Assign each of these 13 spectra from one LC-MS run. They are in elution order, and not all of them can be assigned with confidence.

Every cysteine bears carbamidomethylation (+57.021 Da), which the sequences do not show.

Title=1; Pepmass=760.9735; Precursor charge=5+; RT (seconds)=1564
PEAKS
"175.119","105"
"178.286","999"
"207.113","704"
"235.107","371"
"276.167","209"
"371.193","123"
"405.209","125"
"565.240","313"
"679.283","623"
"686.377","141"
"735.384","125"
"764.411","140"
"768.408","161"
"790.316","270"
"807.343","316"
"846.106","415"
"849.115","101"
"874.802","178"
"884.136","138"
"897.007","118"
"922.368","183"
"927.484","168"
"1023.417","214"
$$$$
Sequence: AYVGVDPVKEPIPVRPTAHYTMGGIETDQNCETR
Confidence in the match: fairly confident, 90%
Formula: C164H258N46O54S2
Calculated mass: 3799.8298 Da
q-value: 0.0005
Order not fixed by the main ion series: A1-Y2, V3-T21, M22-G24, I25-E26
What each peak is: 175.119 is y1, 276.167 is y2, 405.209 is y3, 565.240 is y4, 679.283 is y5, 807.343 is y6, 922.368 is y7, 1023.417 is y8, 235.107 is b2, 764.411 is b21^3, 846.106 is b24^3, 790.316 is y6-NH3, 207.113 is a2, 371.193 is internal VGVD

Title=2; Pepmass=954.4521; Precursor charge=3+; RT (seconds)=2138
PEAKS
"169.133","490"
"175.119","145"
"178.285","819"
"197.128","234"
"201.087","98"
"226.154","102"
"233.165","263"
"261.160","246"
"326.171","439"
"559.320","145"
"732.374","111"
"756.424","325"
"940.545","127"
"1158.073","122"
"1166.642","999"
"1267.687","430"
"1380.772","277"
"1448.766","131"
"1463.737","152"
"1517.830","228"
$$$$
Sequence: GPNM[+15.9949]M[+15.9949]IDEDTHAHLTPEAIPELLER
Confidence in the match: fairly confident, 85%
Formula: C121H193N33O43S2
Calculated mass: 2860.3371 Da
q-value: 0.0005
Order not fixed by the main ion series: G1-A12, P16-E17, A18-I19, P20-E24
What each peak is: 175.119 is y1, 756.424 is y6, 940.545 is y8, 1166.642 is y10, 1267.687 is y11, 1380.772 is y12, 1517.830 is y13, 201.087 is internal EA

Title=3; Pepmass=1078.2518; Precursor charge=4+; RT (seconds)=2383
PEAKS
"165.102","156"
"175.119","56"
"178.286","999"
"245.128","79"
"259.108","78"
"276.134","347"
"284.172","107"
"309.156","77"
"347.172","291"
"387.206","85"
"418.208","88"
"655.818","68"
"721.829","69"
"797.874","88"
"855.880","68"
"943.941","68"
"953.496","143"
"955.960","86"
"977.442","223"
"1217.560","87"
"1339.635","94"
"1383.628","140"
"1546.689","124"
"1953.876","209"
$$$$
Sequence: FQAAMLAADDDRHITTEIANATPFYYAEDDHQQYLHK
Confidence in the match: fairly confident, 90%
Formula: C191H277N51O62S
Calculated mass: 4308.9811 Da
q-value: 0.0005
Order not fixed by the main ion series: F1-Q2, M5-H13, I14-E17, I18-T22, P23-Y25, A27-D30, H31-L35, H36-K37
What each peak is: 284.172 is y2, 953.496 is y7, 1383.628 is y11, 1546.689 is y12, 1953.876 is y15, 977.442 is y15^2, 276.134 is b2, 347.172 is b3, 418.208 is b4, 721.829 is b13^2, 943.941 is b17^2, 259.108 is b2-NH3, 245.128 is internal PF, 387.206 is internal AAML

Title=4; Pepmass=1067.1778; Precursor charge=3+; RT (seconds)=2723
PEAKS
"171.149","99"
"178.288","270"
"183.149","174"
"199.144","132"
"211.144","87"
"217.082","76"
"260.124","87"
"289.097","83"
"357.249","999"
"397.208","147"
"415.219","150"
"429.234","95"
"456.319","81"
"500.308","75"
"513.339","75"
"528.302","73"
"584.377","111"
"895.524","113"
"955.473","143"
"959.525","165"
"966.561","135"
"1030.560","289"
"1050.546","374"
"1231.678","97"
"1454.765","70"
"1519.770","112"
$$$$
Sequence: VVSEITESNGSSSM[+15.9949]ASVCGASLALM[+15.9949]DAGVPIK
Confidence in the match: fairly confident, 90%
Formula: C131H223N35O51S3
Calculated mass: 3198.5094 Da
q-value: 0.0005
Order not fixed by the main ion series: S3-E4, T6-L22, L24-D26, P30-K32
What each peak is: 357.249 is y3, 456.319 is y4, 513.339 is y5, 584.377 is y6, 959.525 is y9, 1030.560 is y10, 199.144 is b2, 415.219 is b4, 528.302 is b5, 895.524 is y9-CH4SO, 966.561 is y10-CH4SO, 1454.765 is y15-CH4SO, 397.208 is b4-H2O, 171.149 is a2, 500.308 is a5, 183.149 is internal PI-CO, 211.144 is internal PI, 217.082 is internal SE, 289.097 is internal CGA, 429.234 is internal VSEI

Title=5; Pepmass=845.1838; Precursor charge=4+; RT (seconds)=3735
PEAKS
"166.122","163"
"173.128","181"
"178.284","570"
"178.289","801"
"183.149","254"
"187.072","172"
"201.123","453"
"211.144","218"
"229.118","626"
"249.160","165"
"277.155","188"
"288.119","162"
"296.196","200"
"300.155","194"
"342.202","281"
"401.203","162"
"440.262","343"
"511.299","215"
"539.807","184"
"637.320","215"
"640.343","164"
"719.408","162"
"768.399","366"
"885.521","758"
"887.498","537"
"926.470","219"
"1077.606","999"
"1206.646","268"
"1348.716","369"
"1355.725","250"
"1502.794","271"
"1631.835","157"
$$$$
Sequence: YEQSVAEEAVVAPVVEETVAAEPIVQEAPAPR
Confidence in the match: tentative, 60%
What each peak is: 440.262 is y4, 511.299 is y5, 640.343 is y6, 768.399 is y7, 1077.606 is y10, 1206.646 is y11, 1348.716 is y13, 296.196 is internal PVV, 300.155 is internal VAE, 401.203 is internal ETVA

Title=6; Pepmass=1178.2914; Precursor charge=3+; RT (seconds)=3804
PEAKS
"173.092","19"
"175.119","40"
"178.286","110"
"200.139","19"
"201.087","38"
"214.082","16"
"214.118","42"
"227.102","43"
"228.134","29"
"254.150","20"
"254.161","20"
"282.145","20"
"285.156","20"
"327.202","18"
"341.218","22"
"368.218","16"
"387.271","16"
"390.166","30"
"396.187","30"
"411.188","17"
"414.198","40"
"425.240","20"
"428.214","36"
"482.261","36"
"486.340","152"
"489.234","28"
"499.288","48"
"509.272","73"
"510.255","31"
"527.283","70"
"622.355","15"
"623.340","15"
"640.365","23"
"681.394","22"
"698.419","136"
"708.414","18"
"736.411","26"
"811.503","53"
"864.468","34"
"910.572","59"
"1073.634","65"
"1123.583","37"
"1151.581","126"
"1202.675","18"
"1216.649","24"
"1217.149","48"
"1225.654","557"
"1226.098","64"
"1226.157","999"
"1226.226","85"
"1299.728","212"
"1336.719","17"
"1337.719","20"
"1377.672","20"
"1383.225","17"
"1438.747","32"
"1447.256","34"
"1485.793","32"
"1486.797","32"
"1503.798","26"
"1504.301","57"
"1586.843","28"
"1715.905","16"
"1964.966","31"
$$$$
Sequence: EAVNLIQSLDPRPGQSIQTGEPEYVIPDVLVR
Confidence in the match: confident, 99%
Formula: C156H254N42O51
Calculated mass: 3531.8573 Da
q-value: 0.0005
Order not fixed by the main ion series: E1-A2, V3-N4, S8-D10, P11-R12, P13-Q18, G20-E21, P27-D28, L30-V31
What each peak is: 175.119 is y1, 387.271 is y3, 486.340 is y4, 698.419 is y6, 811.503 is y7, 910.572 is y8, 1073.634 is y9, 1202.675 is y10, 1299.728 is y11, 1485.793 is y13, 1586.843 is y14, 1225.654 is y22^2, 1383.225 is y25^2, 1447.256 is y26^2, 1503.798 is y27^2, 201.087 is b2, 414.198 is b4, 527.283 is b5, 640.365 is b6, 1336.719 is b12, 681.394 is y6-NH3, 1216.649 is y22-H2O^2, 1217.149 is y22-NH3^2, 1438.747 is y26-NH3^2, 282.145 is b3-H2O, 396.187 is b4-H2O, 509.272 is b5-H2O, 510.255 is b5-NH3, 622.355 is b6-H2O, 623.340 is b6-NH3, 173.092 is a2, 499.288 is a5, 200.139 is internal NL-CO, 214.118 is internal VN, 227.102 is internal EP, 228.134 is internal NL, 254.161 is internal PR, 285.156 is internal AVN, 327.202 is internal VNL, 341.218 is internal NLI, 390.166 is internal PEY, 425.240 is internal VIPD, 489.234 is internal PEYV, 1226.157 is y22^2 isotope, 1337.719 is b12 isotope, 1486.797 is y13 isotope, 1504.301 is y27^2 isotope

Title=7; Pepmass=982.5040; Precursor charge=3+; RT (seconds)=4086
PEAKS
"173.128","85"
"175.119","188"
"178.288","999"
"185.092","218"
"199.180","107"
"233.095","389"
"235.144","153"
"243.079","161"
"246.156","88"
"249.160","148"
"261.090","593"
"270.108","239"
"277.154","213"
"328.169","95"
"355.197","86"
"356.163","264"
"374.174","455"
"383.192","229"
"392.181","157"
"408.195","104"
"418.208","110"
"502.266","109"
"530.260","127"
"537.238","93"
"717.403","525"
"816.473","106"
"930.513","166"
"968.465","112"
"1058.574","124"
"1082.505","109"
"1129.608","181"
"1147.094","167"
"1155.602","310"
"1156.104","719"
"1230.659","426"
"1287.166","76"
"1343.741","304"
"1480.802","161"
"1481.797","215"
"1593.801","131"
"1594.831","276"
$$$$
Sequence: EMIYVPGDLFSVNHLTAQNVPNLFAR
Confidence in the match: confident, 99%
Formula: C134H205N35O38S
Calculated mass: 2944.4905 Da
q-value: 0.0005
Order not fixed by the main ion series: E1-M2, P6-V12, P21-F24
What each peak is: 175.119 is y1, 246.156 is y2, 717.403 is y6, 816.473 is y7, 930.513 is y8, 1058.574 is y9, 1129.608 is y10, 1230.659 is y11, 1343.741 is y12, 1480.802 is y13, 1594.831 is y14, 1155.602 is y21^2, 261.090 is b2, 374.174 is b3, 537.238 is b4, 1147.094 is y21-NH3^2, 243.079 is b2-H2O, 356.163 is b3-H2O, 233.095 is a2, 249.160 is internal IY-CO, 270.108 is internal PGD, 277.154 is internal IY, 383.192 is internal PGDL, 408.195 is internal MIY, 530.260 is internal PGDLF, 1156.104 is y21^2 isotope, 1481.797 is y13 isotope

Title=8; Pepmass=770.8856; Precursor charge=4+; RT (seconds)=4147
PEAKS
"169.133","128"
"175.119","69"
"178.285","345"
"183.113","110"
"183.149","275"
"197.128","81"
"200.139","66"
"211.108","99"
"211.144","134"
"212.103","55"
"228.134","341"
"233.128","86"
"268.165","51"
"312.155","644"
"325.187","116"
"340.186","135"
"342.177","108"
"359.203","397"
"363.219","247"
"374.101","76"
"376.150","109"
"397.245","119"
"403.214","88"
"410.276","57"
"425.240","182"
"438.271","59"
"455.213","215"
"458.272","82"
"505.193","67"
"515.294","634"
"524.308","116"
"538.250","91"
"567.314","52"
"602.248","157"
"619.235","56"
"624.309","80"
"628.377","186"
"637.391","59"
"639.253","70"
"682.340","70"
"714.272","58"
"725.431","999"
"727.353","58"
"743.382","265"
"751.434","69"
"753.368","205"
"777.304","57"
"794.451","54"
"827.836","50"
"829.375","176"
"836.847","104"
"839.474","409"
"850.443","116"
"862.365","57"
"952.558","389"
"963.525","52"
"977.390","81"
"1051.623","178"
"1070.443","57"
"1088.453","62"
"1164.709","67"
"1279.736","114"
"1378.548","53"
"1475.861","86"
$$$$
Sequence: INPIEDM[+15.9949]PYDENGTPVDIVLNPLGVPSR
Confidence in the match: confident, 99%
Formula: C135H214N34O46S
Calculated mass: 3079.5172 Da
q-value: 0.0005
Order not fixed by the main ion series: I1-N2, P8-T14, P15-V16, P26-S27
What each peak is: 175.119 is y1, 359.203 is y3, 458.272 is y4, 515.294 is y5, 628.377 is y6, 725.431 is y7, 363.219 is y7^2, 839.474 is y8, 952.558 is y9, 1051.623 is y10, 1164.709 is y11, 1279.736 is y12, 1475.861 is y14, 228.134 is b2, 325.187 is b3, 438.271 is b4, 567.314 is b5, 682.340 is b6, 829.375 is b7, 342.177 is y3-NH3, 211.108 is b2-NH3, 200.139 is a2, 410.276 is a4, 169.133 is internal PV-CO, 183.149 is internal PI-CO, 197.128 is internal PV, 211.144 is internal PI, 212.103 is internal NP, 268.165 is internal PLG, 312.155 is internal PVD, 340.186 is internal PIE, 376.150 is internal PYD, 425.240 is internal PVDI, 455.213 is internal PIED, 505.193 is internal IEDM[+15.9949], 524.308 is internal PVDIV, 602.248 is internal PIEDM[+15.9949], 619.235 is internal PYDEN, 637.391 is internal PVDIVL

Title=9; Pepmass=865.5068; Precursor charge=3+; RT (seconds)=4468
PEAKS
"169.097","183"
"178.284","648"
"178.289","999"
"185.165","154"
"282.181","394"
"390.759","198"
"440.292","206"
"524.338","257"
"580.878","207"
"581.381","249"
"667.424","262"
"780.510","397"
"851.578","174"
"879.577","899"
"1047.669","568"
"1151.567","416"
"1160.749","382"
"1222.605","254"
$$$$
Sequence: RNILAVIVPALLVAGTANAAEIYNK
Confidence in the match: fairly confident, 90%
Formula: C118H200N32O33
Calculated mass: 2593.4956 Da
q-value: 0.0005
Order not fixed by the main ion series: R1-V6, P9-A10, L12-V13, G15-K25
What each peak is: 1151.567 is y11, 1222.605 is y12, 667.424 is b6, 780.510 is b7, 390.759 is b7^2, 879.577 is b8, 440.292 is b8^2, 1047.669 is b10, 524.338 is b10^2, 1160.749 is b11, 580.878 is b11^2, 851.578 is a8, 169.097 is internal PA, 282.181 is internal PAL, 581.381 is b11^2 isotope

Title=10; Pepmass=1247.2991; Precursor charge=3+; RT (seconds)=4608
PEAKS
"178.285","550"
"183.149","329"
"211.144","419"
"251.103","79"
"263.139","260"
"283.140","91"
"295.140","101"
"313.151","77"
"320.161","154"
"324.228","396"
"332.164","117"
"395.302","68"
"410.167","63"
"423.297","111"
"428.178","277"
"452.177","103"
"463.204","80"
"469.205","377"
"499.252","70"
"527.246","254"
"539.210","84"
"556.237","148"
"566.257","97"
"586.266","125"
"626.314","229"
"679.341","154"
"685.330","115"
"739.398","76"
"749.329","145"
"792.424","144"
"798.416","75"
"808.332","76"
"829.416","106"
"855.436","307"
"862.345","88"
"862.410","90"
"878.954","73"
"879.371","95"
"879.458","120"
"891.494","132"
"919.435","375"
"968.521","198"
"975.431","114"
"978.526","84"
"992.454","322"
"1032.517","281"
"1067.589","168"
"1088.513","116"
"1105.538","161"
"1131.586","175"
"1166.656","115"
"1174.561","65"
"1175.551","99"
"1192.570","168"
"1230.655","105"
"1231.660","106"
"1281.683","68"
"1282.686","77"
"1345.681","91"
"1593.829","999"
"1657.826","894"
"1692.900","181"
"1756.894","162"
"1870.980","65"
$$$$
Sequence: ALM[+15.9949]MSTNNILSPANGEPIIVPSQDVVLGLYYM[+15.9949]TR
Confidence in the match: fairly confident, 85%
Alternatives: ALMM[+15.9949]STNNILSPANGEPIIVPSQDVVLGLYYM[+15.9949]TR [doubtful, 5%]
Same sequence; the site is what is uncertain.
Formula: C164H267N41O52S3
Calculated mass: 3738.8671 Da
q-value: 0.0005
Order not fixed by the main ion series: A1-M3, S5-N8, P12-I19, P21-Q23, Y31-R34
What each peak is (first sequence): 586.266 is y4, 749.329 is y5, 862.410 is y6, 919.435 is y7, 1032.517 is y8, 1131.586 is y9, 1230.655 is y10, 1345.681 is y11, 1657.826 is y14, 829.416 is y14^2, 1756.894 is y15, 878.954 is y15^2, 332.164 is b3, 463.204 is b4, 879.371 is b8, 992.454 is b9, 1105.538 is b10, 1192.570 is b11, 685.330 is y5-CH4SO, 798.416 is y6-CH4SO, 855.436 is y7-CH4SO, 968.521 is y8-CH4SO, 1067.589 is y9-CH4SO, 1166.656 is y10-CH4SO, 1281.683 is y11-CH4SO, 1593.829 is y14-CH4SO, 1692.900 is y15-CH4SO, 862.345 is b8-NH3, 975.431 is b9-NH3, 1088.513 is b10-NH3, 1174.561 is b11-H2O, 1175.551 is b11-NH3, 283.140 is internal PAN, 295.140 is internal PSQ-H2O, 313.151 is internal PSQ, 324.228 is internal PII, 423.297 is internal PIIV, 428.178 is internal PSQD, 469.205 is internal PANGE, 527.246 is internal PSQDV, 566.257 is internal PANGEP, 626.314 is internal PSQDVV, 879.458 is y15^2 isotope, 1231.660 is y10 isotope, 1282.686 is y11-CH4SO isotope

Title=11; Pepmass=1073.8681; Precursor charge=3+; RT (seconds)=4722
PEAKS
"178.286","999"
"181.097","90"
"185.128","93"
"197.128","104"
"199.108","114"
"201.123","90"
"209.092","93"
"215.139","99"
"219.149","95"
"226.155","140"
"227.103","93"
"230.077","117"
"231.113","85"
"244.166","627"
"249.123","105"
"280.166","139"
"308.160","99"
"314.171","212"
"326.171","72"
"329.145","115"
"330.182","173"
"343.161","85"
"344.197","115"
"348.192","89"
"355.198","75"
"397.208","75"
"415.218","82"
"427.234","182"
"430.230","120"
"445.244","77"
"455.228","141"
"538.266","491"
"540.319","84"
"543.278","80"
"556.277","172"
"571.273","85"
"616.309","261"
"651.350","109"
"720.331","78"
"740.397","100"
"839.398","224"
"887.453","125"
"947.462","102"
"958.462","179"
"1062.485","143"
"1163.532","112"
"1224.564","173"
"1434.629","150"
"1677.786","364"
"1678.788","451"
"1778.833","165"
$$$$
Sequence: EPVFTLAELVNDITPENLHENIDWGEPK
Confidence in the match: fairly confident, 90%
Formula: C145H219N35O48
Calculated mass: 3218.5772 Da
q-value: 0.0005
Order not fixed by the main ion series: E1-P2, F4-E8, L9-I13, P15-L18, H19-E20, N21-D23, G25-E26, P27-K28
What each peak is: 244.166 is y2, 430.230 is y4, 616.309 is y5, 958.462 is y8, 1224.564 is y10, 1677.786 is y14, 839.398 is y14^2, 1778.833 is y15, 227.103 is b2, 326.171 is b3, 887.453 is b8, 226.155 is y2-H2O, 355.198 is y3-H2O, 209.092 is b2-H2O, 308.160 is b3-H2O, 455.228 is b4-H2O, 556.277 is b5-H2O, 740.397 is b7-H2O, 199.108 is a2, 314.171 is internal LAE, 329.145 is internal VND, 330.182 is internal VFT-H2O, 343.161 is internal NDI, 344.197 is internal PVF, 348.192 is internal VFT, 415.218 is internal TLAE, 445.244 is internal PVFT, 720.331 is internal PENLHE, 1678.788 is y14 isotope

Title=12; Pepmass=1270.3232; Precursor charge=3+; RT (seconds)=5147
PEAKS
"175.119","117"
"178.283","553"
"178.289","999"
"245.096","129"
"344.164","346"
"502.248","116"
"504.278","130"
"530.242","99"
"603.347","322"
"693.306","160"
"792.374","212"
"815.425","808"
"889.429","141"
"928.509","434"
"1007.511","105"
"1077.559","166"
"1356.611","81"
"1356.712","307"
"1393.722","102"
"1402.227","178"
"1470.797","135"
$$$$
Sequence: TLPM[+15.9949]VWYVPPLSPIQSAADAGELGSNGILPDVESLR
Confidence in the match: tentative, 60%
What each peak is: 175.119 is y1, 504.278 is y4, 603.347 is y5, 815.425 is y7, 928.509 is y8, 1356.712 is y13, 1402.227 is y28^2, 1393.722 is y28-NH3^2, 889.429 is b7-H2O, 245.096 is internal PM[+15.9949], 344.164 is internal PM[+15.9949]V, 530.242 is internal PM[+15.9949]VW, 693.306 is internal PM[+15.9949]VWY, 792.374 is internal PM[+15.9949]VWYV

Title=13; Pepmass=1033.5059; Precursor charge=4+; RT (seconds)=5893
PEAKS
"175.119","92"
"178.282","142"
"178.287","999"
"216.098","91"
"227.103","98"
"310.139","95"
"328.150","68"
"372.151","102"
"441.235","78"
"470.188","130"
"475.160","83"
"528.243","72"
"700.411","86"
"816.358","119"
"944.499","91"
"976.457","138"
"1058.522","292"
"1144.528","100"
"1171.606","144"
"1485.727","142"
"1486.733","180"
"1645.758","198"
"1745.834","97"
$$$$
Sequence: NEQMAELLSGALAPETLAESFIAVCGEQLDENGQNLIR
Confidence in the match: tentative, 60%
What each peak is: 175.119 is y1, 700.411 is y6, 1058.522 is y9, 1171.606 is y10, 1485.727 is y13, 1645.758 is y14, 372.151 is b3, 816.358 is b7, 1144.528 is b11, 216.098 is a2, 310.139 is internal PET-H2O, 328.150 is internal PET, 441.235 is internal PETL, 475.160 is internal CGEQ, 1486.733 is y13 isotope

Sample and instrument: Taxon: Escherichia coli. The study develops and validates false-discovery-rate estimation for protein-protein interactions identified by crosslinking mass spectrometry in E. coli. In this dataset, complexes affinity-purified from E. coli K12 strains with endogenously SPA-tagged RpoB, NusG or YacL were crosslinked with the photoactivatable crosslinker sulfo-SDA. Crosslinked peptides were separated by size exclusion and acquired per fraction in duplicate injections to map the binding site of YacL on RNA polymerase. Sample conditions: run type: fraction series; strain: K12; material: affinity pull-down eluate from cell lysate; genotype: SPA-tagged yacL; treatment: anti-FLAG pull-down, bait YacL; extract: sulfo-SDA crosslinked tryptic peptides, peptide size exclusion fraction; fraction: SEC fraction 06. The protease here was trypsin. Recorded on Orbitrap Fusion Lumos.